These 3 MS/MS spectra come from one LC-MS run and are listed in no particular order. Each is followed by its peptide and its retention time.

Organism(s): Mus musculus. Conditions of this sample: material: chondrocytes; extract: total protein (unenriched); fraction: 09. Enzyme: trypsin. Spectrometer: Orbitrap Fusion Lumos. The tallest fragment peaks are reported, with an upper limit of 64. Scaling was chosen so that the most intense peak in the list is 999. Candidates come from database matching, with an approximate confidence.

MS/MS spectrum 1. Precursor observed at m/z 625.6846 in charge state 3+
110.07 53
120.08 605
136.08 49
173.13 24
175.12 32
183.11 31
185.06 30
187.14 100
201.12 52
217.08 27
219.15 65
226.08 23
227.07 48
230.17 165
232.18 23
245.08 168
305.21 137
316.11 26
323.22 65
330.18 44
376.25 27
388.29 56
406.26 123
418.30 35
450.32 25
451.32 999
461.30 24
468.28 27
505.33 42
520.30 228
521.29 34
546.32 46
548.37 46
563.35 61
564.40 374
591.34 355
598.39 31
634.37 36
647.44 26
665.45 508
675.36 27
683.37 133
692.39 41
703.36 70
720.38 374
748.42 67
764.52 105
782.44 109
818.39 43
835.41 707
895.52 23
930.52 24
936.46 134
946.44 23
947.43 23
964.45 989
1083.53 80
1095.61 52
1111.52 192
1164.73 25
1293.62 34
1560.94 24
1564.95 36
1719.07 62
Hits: {"(+304.21)-TNAEN(+0.98)EFVTIK(+304.21)": "99%"}
Peaks accounted for:
- immonium F, 120.08
- int VT-CO, 173.13
- int VT-H2O, 183.11
- int VT, 201.12
- int EN(+0.98)-CO, 217.08
- int EN(+0.98)-H2O, 227.07
- int EN(+0.98), 245.08
- whole tag, 305.21
- int AEN(+0.98), 316.11
- b1, 406.26
- y1, 451.32
- b2, 520.30
- a3, 563.35
- y2, 564.40
- b3, 591.34
- y3-H2O, 647.44
- y3, 665.45
- a4, 692.39
- b4-NH3, 703.36
- b4, 720.38
- y4, 764.52
- b5-NH3, 818.39
- b5, 835.41
- a6, 936.46
- b6-H2O, 946.44
- b6-NH3, 947.43
- b6, 964.45
- a7, 1083.53
- b7, 1111.52
- b9-H2O, 1293.62
RT: 83.0 min

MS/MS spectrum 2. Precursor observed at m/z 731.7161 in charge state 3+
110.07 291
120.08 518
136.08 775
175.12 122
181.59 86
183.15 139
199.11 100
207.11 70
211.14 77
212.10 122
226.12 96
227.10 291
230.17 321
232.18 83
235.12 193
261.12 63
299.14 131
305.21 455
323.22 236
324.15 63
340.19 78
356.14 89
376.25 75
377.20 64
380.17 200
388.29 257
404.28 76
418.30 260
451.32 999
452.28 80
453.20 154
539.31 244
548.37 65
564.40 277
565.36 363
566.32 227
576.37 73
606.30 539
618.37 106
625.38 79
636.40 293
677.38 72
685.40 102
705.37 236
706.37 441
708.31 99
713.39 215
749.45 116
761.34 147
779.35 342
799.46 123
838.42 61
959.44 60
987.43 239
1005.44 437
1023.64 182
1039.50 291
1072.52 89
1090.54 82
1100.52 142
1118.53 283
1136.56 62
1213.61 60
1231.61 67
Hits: {"HPYFYAPELLYYANK(+304.21)": "99%"}
Peaks accounted for:
- immonium H, 110.07
- immonium F, 120.08
- immonium Y, 136.08
- int PE-CO, 199.11
- int PE, 227.10
- b2, 235.12
- int PY, 261.12
- whole tag, 305.21
- int PEL, 340.19
- b3-H2O, 380.17
- y1, 451.32
- y2, 565.36
- y3, 636.40
- b5, 708.31
- b6-H2O, 761.34
- b6, 779.35
- y4, 799.46
- b8-H2O, 987.43
- b8, 1005.44
- a9, 1090.54
- b9-H2O, 1100.52
- b9, 1118.53
- b10-H2O, 1213.61
- b10, 1231.61
RT: 102.1 min

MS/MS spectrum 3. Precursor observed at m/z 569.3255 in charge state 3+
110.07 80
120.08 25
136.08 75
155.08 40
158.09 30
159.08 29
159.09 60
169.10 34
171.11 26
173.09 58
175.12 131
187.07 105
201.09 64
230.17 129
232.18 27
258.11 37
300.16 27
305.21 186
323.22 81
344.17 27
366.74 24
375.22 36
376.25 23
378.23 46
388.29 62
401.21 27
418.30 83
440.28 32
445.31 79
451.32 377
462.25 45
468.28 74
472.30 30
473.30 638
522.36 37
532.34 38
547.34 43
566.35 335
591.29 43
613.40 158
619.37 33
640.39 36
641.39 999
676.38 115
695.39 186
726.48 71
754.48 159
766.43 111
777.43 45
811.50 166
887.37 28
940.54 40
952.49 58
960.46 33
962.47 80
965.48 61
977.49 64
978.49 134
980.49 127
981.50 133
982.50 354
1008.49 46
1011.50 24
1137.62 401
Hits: {"(+304.21)-PAPAIGEAEDK(+304.21)": "99%"}
Peaks accounted for:
- int GE-CO, 159.08
- int AP, 169.10
- int IG, 171.11
- int EA-CO, 173.09
- int GE, 187.07
- int EA, 201.09
- int GEA, 258.11
- int IGE, 300.16
- whole tag, 305.21
- a2, 445.31
- y1, 451.32
- b2, 473.30
- y2, 566.35
- a4, 613.40
- b4, 641.39
- y3, 695.39
- a5, 726.48
- b5, 754.48
- y4, 766.43
- b6, 811.50
- b7, 940.54
- y6, 952.49
RT: 63.2 min